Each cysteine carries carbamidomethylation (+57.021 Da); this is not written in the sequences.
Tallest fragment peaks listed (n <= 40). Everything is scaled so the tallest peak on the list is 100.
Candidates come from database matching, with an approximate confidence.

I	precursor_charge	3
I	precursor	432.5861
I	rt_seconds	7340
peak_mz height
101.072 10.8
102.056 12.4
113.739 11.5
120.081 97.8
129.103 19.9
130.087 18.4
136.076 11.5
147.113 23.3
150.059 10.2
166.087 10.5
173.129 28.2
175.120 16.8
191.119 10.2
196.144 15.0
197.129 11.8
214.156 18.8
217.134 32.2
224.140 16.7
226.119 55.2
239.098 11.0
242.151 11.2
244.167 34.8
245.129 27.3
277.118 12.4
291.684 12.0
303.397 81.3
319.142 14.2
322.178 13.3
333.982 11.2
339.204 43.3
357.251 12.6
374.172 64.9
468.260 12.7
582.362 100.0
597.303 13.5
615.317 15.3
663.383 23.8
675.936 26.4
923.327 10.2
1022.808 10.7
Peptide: QLPFEVPQLPK
Estimated confidence: very high, 99%
Calculated monoisotopic mass: 1294.7285 Da | Precursor error: +6.1 ppm | Matched intensity: 70% | Backbone bonds with an ion: 7 of 10 | From protein: MICOS complex subunit MIC13 homolog QIL1 (QIL1, Q9VVH3) | Residues whose order the peaks leave open: Q1-L2, F4-E5, P7-Q8
Explained peaks: a1 = 101.07 | Imm-E = 102.06 | Imm-F = 120.08 | y1-H2O = 129.10 | y1-NH3 = 130.09 | y1 = 147.11 | int. VP = 197.13 | a2 = 214.16 | int. PF-CO = 217.13 | b2-H2O = 224.14 | int. PQ = 226.12 | b2 = 242.15 | y2 = 244.17 | int. PF = 245.13 | int. FE = 277.12 | y5²⁺ = 291.68 | b3-NH3 = 322.18 | b3 = 339.20 | y3 = 357.25 | int. PFE = 374.17 | b4-H2O = 468.26 | y5 = 582.36 | b5-H2O = 597.30 | b5 = 615.32

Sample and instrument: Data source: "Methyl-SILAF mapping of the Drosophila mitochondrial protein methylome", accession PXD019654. Sample organism: Drosophila melanogaster. The protease used was trypsin. Fragmentation mode: HCD.